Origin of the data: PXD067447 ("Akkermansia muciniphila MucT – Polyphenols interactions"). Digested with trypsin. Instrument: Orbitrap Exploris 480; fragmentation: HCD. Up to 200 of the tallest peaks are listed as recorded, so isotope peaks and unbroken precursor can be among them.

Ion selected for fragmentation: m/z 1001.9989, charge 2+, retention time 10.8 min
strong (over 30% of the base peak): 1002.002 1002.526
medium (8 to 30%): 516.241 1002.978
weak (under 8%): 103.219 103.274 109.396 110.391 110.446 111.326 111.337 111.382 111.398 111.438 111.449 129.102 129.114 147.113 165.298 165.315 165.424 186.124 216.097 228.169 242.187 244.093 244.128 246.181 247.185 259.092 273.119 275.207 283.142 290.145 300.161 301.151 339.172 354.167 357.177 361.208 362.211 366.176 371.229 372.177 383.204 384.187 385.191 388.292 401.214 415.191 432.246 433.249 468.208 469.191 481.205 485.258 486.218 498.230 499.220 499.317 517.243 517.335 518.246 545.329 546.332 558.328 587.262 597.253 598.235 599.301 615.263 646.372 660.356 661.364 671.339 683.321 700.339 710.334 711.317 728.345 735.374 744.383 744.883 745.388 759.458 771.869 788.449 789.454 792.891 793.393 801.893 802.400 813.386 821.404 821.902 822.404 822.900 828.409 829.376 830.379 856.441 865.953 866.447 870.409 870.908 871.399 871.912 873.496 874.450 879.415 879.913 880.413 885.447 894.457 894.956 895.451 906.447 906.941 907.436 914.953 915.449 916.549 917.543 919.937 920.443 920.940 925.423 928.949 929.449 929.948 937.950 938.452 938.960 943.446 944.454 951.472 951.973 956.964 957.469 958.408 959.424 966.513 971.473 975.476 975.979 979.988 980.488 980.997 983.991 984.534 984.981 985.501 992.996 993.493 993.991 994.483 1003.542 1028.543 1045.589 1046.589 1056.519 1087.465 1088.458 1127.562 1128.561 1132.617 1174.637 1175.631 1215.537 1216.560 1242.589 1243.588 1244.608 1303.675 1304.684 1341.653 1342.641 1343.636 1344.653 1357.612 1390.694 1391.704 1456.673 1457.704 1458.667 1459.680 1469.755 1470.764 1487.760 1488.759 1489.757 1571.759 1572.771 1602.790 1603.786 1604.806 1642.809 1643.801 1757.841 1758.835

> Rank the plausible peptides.
#1 TNGKDPSEEEKKDLADVK [0.99]

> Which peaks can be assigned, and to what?
1002.002 is precursor^2 | 516.241 is b5 | 1487.760 is y13 | 993.493 is precursor-NH3^2 | 1488.759 is y13+i | 993.991 is precursor-NH3^2+i | 929.449 is b17^2+i | 879.415 is b16^2 | 879.913 is b16^2+i | 928.949 is b17^2 | 992.996 is precursor-H2O^2 | 246.181 is y2 | 517.243 is b5+i | 894.956 is y16^2+i | 545.329 is y5 | 129.102 is y1-H2O | 894.457 is y16^2 | 744.383 is y13^2 | 186.124 is internal GK | 929.948 is b17^2+2i | 880.413 is b16^2+2i | 1602.790 is y14 | 1489.757 is y13+2i | 744.883 is y13^2+i | 498.230 is b5-H2O | 660.356 is y6 | 361.208 is y3 | 499.220 is b5-NH3 | 1603.786 is y14+i | 700.339 is b7 | 432.246 is y4 | 383.204 is b4-H2O | 788.449 is y7 | 384.187 is b4-NH3 | 401.214 is b4 | 916.549 is y8 | 1458.667 is b13 | 1174.637 is y10 | 920.443 is b17-NH3^2 | 821.902 is b15^2 | 829.376 is b8 | 895.451 is y16^2+2i | 147.113 is y1 | 1343.636 is b12 | 870.908 is b16-NH3^2 | 1758.835 is b16+i | 216.097 is b2 | 1459.680 is b13+i | 958.408 is b9 | 1757.841 is b16 | 1045.589 is y9 | 920.940 is b17-NH3^2+i | 273.119 is b3 | 865.953 is y15^2 | 301.151 is internal GKD | 1215.537 is b11 | 822.404 is b15^2+i | 661.364 is y6+i | 951.973 is y17^2+i | 1087.465 is b10 | 1175.631 is y10+i | 801.893 is y14^2 | 259.092 is internal EE | 546.332 is y5+i | 1469.755 is y13-H2O | 870.409 is b16-H2O^2 | 745.388 is y13^2+2i | 1470.764 is y13-H2O+i | 1046.589 is y9+i | 951.472 is y17^2 | 802.400 is y14^2+i | 789.454 is y7+i | 1571.759 is b14 | 1642.809 is b15 | 830.379 is b8+i | 1572.771 is b14+i | 415.191 is internal NGKD | 1390.694 is y12 | 866.447 is y15^2+i | 919.937 is b17-H2O^2 | 1643.801 is b15+i | 247.185 is y2+i | 1303.675 is y11 | 813.386 is b15-NH3^2 | 518.246 is b5+2i | 793.393 is y14-NH3^2 | 735.374 is y13-H2O^2 | 433.249 is y4+i | 1304.684 is y11+i | 792.891 is y14-H2O^2 | 244.128 is internal KD | 885.447 is y16-H2O^2 | 228.169 is y2-H2O | 1391.704 is y12+i | 362.211 is y3+i | 385.191 is b4-NH3+i | 822.900 is b15^2+2i

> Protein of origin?
Glycosyl hydrolase (Amuc_1120, B2UR61), residues 511 to 528.

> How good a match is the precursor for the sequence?
The theoretical value, m/z 1002.0000, yields a relative error of -1.1 ppm.